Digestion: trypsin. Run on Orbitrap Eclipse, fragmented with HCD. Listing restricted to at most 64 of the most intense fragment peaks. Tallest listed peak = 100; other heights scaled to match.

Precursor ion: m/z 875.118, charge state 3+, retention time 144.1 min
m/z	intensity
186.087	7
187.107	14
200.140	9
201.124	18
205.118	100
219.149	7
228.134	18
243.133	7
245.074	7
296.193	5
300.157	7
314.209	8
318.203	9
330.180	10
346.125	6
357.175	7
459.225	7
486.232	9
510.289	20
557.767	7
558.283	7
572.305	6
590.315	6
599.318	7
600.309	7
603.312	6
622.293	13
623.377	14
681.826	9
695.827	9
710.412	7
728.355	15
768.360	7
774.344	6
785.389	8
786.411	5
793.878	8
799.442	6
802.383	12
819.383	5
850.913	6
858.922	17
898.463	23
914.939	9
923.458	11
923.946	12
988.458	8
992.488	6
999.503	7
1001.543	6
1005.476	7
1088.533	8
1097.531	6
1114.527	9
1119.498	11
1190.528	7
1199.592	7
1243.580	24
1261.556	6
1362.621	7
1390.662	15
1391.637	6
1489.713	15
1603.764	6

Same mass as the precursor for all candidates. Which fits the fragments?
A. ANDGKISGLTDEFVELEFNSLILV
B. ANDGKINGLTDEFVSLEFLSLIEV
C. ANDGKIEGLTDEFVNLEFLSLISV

Best fit: C

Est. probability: 99%
What each peak is:
  186.087 b2
  187.107 y2-H2O
  200.140 internal-NL-CO
  201.124 internal-LS
  205.118 y2
  228.134 internal-NL
  243.133 internal-IE
  245.074 internal-DE
  300.157 b6++
  314.209 internal-LSL
  318.203 y3
  346.125 internal-TDE
  357.175 internal-NLE
  486.232 b5
  557.767 b11++
  599.318 b6
  622.293 b12++
  695.827 b13++
  728.355 b7
  768.360 b8-NH3
  785.389 b8
  793.878 b15-NH3++
  802.383 b15++
  858.922 b16++
  898.463 b9
  914.939 b17-NH3++
  923.458 b17++
  988.458 b18-NH3++
  999.503 b10
  1088.533 b20-NH3++
  1097.531 b11-NH3
  1114.527 b11
  1243.580 b12
  1390.662 b13
  1489.713 b14
  1603.764 b15